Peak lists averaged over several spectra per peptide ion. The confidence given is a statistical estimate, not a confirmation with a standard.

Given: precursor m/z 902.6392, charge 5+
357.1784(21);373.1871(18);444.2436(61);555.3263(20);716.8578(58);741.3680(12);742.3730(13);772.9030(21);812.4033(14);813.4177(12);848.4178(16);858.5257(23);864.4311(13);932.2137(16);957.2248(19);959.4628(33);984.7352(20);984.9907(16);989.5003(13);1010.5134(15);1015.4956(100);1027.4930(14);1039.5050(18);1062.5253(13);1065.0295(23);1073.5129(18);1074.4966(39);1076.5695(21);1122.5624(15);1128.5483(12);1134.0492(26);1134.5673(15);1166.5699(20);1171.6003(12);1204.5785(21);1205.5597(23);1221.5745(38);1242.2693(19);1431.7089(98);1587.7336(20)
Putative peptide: LNEAEQVLDMFGDHFGLN(+0.98)IVHVPAEDRFLSALAGENDPEAK 0.50 / LN(+0.98)EAEQVLDMFGDHFGLNIVHVPAEDRFLSALAGENDPEAK 0.10
Ions assigned for the leading candidate:
- b3, 357.18
- y4, 444.24
- y19 2+, 1015.50
- y20 2+, 1065.03
- y32 3+, 1166.57

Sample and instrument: Sample organism: Escherichia coli. Fragmentation mode: HCD.